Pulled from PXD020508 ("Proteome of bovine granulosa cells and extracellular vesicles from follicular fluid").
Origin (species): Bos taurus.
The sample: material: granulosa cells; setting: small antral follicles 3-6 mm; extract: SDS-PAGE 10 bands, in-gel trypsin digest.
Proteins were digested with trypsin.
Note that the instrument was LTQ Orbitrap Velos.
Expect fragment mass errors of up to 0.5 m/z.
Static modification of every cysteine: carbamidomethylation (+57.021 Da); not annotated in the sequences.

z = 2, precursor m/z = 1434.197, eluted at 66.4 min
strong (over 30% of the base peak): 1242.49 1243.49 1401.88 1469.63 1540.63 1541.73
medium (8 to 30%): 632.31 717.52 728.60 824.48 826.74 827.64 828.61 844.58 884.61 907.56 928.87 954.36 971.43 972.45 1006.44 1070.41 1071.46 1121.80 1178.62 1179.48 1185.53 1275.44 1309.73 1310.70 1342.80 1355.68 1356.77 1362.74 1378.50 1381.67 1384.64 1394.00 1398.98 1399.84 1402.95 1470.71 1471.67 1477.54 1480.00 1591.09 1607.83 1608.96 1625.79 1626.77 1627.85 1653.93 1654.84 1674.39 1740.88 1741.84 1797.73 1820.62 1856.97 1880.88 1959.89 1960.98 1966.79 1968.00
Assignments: b5 at 632.31 | y8 at 824.48 | b7 at 844.58 | y9-NH3 at 954.36 | y9 at 971.43 | y9+i at 972.45 | y10 at 1070.41 | y10+i at 1071.46 | y11 at 1185.53 | y12 at 1242.49 | y12+i at 1243.49 | b12-H2O at 1309.73 | b12-NH3 at 1310.70 | y13 at 1355.68 | y13+i at 1356.77 | b13-NH3 at 1381.67 | y14 at 1469.63 | y14+i at 1470.71 | y15 at 1540.63 | y15+i at 1541.73 | b15-H2O at 1607.83 | b15 at 1625.79 | b15+i at 1626.77 | y16 at 1653.93 | y17 at 1740.88 | y17+i at 1741.84 | b17 at 1797.73 | y19 at 1966.79
Assignment: LFENQLVGPESIANIGDVM(ox)FTGTADGR - very high
Modified residues: oxidation on M19; Monoisotopic mass: 2866.3807 Da; Explained intensity: 59%; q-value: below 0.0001; Protein's organism: Bos taurus; Residues whose order the peaks leave open: L1-Q5, L6-V7, P9-E10, F20-R27